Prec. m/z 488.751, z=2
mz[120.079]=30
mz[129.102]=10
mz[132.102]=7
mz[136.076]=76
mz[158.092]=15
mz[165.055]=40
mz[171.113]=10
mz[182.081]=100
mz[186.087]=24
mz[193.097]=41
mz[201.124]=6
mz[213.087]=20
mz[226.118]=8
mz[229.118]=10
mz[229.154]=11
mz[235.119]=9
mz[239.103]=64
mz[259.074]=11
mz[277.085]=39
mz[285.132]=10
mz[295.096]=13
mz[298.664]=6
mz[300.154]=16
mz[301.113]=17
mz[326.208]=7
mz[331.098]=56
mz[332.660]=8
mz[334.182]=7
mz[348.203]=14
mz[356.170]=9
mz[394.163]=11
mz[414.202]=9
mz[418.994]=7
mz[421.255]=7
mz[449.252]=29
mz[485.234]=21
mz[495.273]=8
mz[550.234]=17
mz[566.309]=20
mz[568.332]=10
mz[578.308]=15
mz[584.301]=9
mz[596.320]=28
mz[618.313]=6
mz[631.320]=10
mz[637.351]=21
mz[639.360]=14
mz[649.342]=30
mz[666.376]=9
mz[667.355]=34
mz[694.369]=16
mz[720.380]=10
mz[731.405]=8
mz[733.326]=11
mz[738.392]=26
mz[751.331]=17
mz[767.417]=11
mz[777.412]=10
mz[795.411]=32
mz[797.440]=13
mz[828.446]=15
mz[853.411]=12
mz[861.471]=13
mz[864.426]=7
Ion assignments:
y1	182.08
immonium Y	136.08
y2	239.10
b6	667.36
b8	795.41
immonium F	120.08
b6-H2O	649.34
b4	449.25
b5	596.32
b7	738.39
PLHFA internal	566.31
b5-H2O	578.31
a6	639.36
PLH internal	348.20
a8	767.42
HF internal	285.13
a2	171.11
b7-H2O	720.38
b8-H2O	777.41
HFA internal	356.17
PLHF internal	495.27
b6^2	334.18
a4	421.26
b5^2	298.66
Interpretation: TPLHFAAGY
Assignment confidence: 99%
Chemical formula: C47H65N11O12
Monoisotopic mass: 975.4814 Da
Intensity explained: 50%
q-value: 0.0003
Observed mass: 975.487 Da
Residues the ladder does not order: T1-H4
Likely co-fragmented peptide: NADIAVVEM(+15.99) [z=2] - b2 186.09, y2 295.10, b3 301.11, y3 394.16, b5 485.23, b6 584.30

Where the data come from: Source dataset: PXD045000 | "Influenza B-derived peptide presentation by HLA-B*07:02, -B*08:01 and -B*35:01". The sample material stems from Homo sapiens. Conditions of this sample: strain: C1R.B*35:01; material: B-lymphoblastoid cells; genotype: transfected with HLA-B*35:01; treatment: uninfected; extract: HLA class I peptides immunopurified with W6/32 antibody; fraction: pool 8. Protease: none. The data come from Q Exactive.